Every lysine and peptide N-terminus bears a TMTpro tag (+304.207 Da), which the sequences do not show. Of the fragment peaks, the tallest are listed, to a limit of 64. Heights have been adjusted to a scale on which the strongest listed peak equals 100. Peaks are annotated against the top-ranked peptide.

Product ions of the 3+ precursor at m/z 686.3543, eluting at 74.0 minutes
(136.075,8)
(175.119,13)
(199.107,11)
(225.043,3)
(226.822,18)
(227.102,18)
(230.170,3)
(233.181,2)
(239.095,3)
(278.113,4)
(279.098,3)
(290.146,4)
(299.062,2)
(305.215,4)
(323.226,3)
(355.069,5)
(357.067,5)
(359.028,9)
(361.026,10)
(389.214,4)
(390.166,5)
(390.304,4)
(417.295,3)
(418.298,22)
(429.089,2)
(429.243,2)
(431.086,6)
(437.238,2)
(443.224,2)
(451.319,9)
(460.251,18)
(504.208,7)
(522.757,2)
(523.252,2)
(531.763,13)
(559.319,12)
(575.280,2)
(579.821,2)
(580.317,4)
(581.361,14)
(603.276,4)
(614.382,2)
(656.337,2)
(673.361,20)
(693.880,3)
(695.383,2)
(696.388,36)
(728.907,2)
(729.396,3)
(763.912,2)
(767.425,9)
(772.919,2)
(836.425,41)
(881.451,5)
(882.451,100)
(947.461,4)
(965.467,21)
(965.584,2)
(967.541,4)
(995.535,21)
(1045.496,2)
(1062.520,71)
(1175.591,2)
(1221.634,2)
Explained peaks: Imm-Y at 136.075, y(1)+ at 175.119, internal PE-CO at 199.107, internal PE at 227.102, internal YN at 278.113, internal YD at 279.098, y(2)+ at 290.146, intact tag at 305.215, y(3)+ at 389.214, internal PEY at 390.166, a(1)+ at 390.304, b(1)+ at 418.298, y(4)-NH3+ at 443.224, y(4)+ at 460.251, internal PEYN at 504.208, y(9)-H2O++ at 522.757, y(9)-NH3++ at 523.252, y(9)++ at 531.763, y(5)+ at 559.319, b(2)+ at 581.361, internal PEYNV at 603.276, y(6)-NH3+ at 656.337, y(6)+ at 673.361, b(3)+ at 696.388, b(4)+ at 767.425, y(7)+ at 836.425, b(5)+ at 882.451, y(8)-H2O+ at 947.461, y(8)+ at 965.467, a(6)+ at 967.541, b(6)+ at 995.535, y(9)-NH3+ at 1045.496, y(9)+ at 1062.520, b(8)+ at 1221.634
Rank 1: LYDADLPEYNVAVDR (very strong, 99%)
PTMs: only the fixed ones | Chemical formula: C86[13C]7H142N20[15N]2O30 | Precursor mass error: -1.3 ppm | Intensity explained: 81% | Bonds covered: 14 of 14 | Observed mass: 2056.041 Da

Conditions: Proteins were subjected to digestion with trypsin. Mass spectrometer used: Orbitrap Fusion Lumos.